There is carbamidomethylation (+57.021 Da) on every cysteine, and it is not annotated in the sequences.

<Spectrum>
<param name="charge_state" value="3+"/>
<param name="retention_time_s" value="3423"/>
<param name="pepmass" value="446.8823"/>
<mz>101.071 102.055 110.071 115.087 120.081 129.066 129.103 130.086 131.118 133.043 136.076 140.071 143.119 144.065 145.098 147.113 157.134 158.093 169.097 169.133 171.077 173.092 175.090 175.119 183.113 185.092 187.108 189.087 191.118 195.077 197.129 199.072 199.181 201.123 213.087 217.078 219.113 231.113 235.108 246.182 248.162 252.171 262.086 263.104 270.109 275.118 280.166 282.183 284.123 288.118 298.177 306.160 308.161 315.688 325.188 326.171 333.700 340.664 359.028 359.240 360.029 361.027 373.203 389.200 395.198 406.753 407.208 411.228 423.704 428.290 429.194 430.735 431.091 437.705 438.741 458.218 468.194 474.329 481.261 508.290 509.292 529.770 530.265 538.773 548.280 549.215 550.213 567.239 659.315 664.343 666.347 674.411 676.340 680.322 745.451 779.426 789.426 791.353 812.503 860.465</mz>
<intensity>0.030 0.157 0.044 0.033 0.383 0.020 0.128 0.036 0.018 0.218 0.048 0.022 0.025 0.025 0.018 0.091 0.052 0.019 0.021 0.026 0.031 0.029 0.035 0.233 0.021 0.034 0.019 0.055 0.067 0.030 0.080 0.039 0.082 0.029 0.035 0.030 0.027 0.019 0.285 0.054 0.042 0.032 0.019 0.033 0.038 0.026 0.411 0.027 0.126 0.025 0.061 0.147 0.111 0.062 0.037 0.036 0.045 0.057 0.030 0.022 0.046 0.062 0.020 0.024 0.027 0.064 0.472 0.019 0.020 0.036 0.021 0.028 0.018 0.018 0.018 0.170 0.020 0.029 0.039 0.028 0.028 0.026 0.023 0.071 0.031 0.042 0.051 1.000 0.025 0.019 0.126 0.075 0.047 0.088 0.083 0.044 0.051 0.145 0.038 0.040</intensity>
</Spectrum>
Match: DFDTAIQHYTK
Estimated confidence: 99%
Close rivals: none in contention
Elemental formula: C60H87N15O20
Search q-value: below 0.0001
Neutral mass: 1337.625 Da
Residues whose order the peaks leave open: D1-F2
Peak assignments:
* 147.11 = y1
* 248.16 = y2
* 411.23 = y3
* 548.28 = y4
* 676.34 = y5
* 789.43 = y6
* 860.47 = y7
* 430.74 = y7²⁺
* 481.26 = y8²⁺
* 538.77 = y9²⁺
* 263.10 = b2
* 550.21 = b5
* 791.35 = b7
* 129.10 = y1-H2O
* 130.09 = y1-NH3
* 530.27 = y4-H2O
* 659.32 = y5-NH3
* 529.77 = y9-H2O²⁺
* 235.11 = a2
* 270.11 = int(DTA-H2O)
* 288.12 = int(DTA)
* 101.07 = Q immonium
* 110.07 = H immonium
* 120.08 = F immonium
* 136.08 = Y immonium

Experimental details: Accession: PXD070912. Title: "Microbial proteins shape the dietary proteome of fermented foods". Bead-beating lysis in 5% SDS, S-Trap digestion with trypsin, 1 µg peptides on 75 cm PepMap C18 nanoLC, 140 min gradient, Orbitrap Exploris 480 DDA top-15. Recorded for this sample: material: tempeh; extract: SDS lysate, S-Trap tryptic peptides. Proteins were digested with trypsin. Instrument: Orbitrap Exploris 480; fragmentation: HCD.